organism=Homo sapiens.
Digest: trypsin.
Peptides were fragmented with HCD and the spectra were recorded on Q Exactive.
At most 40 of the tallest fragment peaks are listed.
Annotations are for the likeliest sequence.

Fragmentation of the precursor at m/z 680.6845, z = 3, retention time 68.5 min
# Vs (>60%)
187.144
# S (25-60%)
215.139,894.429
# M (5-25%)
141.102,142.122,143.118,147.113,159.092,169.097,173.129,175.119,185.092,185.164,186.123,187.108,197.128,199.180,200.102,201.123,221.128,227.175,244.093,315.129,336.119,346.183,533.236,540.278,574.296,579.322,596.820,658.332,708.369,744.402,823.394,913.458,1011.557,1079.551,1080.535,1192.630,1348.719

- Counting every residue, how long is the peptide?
  Number of residues: 18.

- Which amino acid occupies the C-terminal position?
  Arginine [R].

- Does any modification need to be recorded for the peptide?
  Yes. On the peptide: carbamidomethylation on K10.

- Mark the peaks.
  {"y1 +R": 175.119, "y5": 579.322, "y6 +E": 708.369, "y7 +D": 823.394, "y8 +A": 894.429, "y9 +K(+57.02)": 1079.551, "y9++": 540.278, "y10 +L": 1192.630, "y10++": 596.820, "y12 +GV": 1348.719, "y16++": 913.458, "b2 +TI": 215.139, "b2-H2O": 197.128, "b12-NH3++": 658.332, "a2": 187.144, "internal IS-CO": 173.129, "internal AQ": 200.102, "internal IS": 201.123, "internal QD": 244.093, "internal AQD": 315.129, "internal DYG": 336.119}

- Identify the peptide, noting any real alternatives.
  TIAQDYGVLK(+57.02)ADEGISFR (fairly confident)

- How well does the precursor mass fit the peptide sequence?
  The computed m/z is 680.6847; the error is therefore -0.3 ppm.

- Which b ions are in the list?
  b2.

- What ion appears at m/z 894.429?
  Identity of m/z 894.429: y8 - the last 8 residues (ADEGISFR), charge 1+.

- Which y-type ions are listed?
  y1, y5, y6, y7, y8, y9, y10, y12 and y16.